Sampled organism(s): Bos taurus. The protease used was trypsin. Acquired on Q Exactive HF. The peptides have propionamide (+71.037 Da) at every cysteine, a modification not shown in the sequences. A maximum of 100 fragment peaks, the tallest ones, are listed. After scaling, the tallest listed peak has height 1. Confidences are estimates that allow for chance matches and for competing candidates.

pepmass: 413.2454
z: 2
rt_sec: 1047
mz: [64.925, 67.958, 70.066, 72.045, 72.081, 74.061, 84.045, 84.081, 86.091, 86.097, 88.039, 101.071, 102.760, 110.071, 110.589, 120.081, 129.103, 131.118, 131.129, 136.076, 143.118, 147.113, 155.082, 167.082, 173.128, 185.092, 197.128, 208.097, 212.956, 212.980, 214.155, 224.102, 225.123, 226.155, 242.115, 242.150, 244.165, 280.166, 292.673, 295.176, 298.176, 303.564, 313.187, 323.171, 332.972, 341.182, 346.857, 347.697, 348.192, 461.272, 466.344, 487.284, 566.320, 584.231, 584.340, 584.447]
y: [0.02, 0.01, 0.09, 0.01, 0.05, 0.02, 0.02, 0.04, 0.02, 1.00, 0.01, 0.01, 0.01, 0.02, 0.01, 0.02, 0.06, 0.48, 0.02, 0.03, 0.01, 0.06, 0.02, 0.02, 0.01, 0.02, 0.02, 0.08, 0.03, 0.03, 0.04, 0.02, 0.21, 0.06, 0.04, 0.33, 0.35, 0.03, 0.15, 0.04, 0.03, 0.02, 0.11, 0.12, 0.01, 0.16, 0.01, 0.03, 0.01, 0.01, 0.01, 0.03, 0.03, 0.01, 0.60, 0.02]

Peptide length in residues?
8 residues.

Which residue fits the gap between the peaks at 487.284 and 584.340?
A gap of 97.056 fits proline (P), residue mass 97.053.

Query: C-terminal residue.
Lysine (K).

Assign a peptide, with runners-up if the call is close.
LQPGSVPK
Match probability: 90%

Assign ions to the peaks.
86.10 = Imm-L/I, 584.34 = y6, 244.17 = y2, 242.15 = b2, 225.12 = b2-NH3, 341.18 = internal-PGSV, 292.67 = y6++, 70.07 = Imm-P, 226.16 = y2-H2O, 129.10 = y1-H2O, 147.11 = y1, 72.08 = Imm-V, 242.12 = internal-PGS, 84.08 = Imm-K-NH3, 214.16 = a2, 347.70 = y7-H2O++, 487.28 = y5, 224.10 = internal-PGS-H2O, 84.05 = Imm-Q-NH3, 155.08 = internal-PG, 197.13 = internal-VP, 101.07 = Imm-Q, 348.19 = y7-NH3++

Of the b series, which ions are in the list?
b2.

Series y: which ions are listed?
y1, y2, y5 and y6.

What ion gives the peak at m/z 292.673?
The peak at m/z 292.673 is y6++: the last 6 residues (PGSVPK), charge 2+.